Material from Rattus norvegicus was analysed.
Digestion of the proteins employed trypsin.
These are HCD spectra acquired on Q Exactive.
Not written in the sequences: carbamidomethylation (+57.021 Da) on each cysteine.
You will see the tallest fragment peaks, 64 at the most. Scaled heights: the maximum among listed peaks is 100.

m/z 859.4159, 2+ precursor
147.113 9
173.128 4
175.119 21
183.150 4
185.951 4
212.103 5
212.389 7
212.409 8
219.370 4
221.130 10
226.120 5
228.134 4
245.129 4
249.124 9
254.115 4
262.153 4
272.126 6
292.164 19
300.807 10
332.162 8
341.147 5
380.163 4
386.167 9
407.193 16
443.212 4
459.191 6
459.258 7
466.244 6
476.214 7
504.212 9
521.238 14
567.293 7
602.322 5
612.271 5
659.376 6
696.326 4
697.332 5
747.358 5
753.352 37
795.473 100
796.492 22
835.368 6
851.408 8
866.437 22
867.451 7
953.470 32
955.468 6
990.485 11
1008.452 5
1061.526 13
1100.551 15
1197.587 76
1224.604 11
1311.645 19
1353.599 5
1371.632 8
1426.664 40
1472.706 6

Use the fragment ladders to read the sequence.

The precursor is at m/z 859.4159, its charge is 2+, and its neutral mass is 1716.817 Da.

Stepping through the y ions from the C-terminus, beginning from water plus a proton (19.018):
y1 175.119: +156.101 = R
y2 262.153: +87.034 = S
y4 466.244: +204.091 = a gap (could be F + G, in either order)
y5 567.293: +101.049 = T
y6 696.326: +129.033 = E
y7 753.352: +57.026 = G
y8 866.437: +113.085 = L/I
y9 953.470: +87.033 = S
y10 1100.551: +147.081 = F
y11 1197.587: +97.036 = P
y12 1311.645: +114.058 = N
y13 1426.664: +115.019 = D
Last y ion to whole peptide (MH+): 291.16 = a gap (could be K + Y, in either order)

For the b series, read from the N-terminus and start from a proton (1.007):
b2 292.164: +291.157 = a gap (could be K + Y, in either order)
b3 407.193: +115.029 = D
b4 521.238: +114.045 = N

Reading, N- to C-terminus: {291.157}DNPFSLGET{204.091}SR (unresolved stretches are given as masses). Any L could be I.

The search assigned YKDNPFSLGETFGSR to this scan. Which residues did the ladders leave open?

291.157: YK, 291.158 by calculation
204.091: FG, 204.090 by calculation
The whole peptide comes to 1716.811 Da, against 1716.817 measured.

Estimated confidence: 99%
Interpreted peaks:
1197.587 → y(11)
1426.664 → y(13)
753.352 → y(7)
953.470 → y(9)
866.437 → y(8)
175.119 → y(1)
1311.645 → y(12)
292.164 → b(2)
407.193 → b(3)
1100.551 → y(10)
521.238 → b(4)
221.130 → internal TF-CO
504.212 → b(4)-NH3
249.124 → internal TF
332.162 → internal PFS
567.293 → y(5)
835.368 → b(7)-NH3
466.244 → y(4)
212.103 → internal NP
747.358 → b(6)-H2O
245.129 → y(2)-NH3
696.326 → y(6)
262.153 → y(2)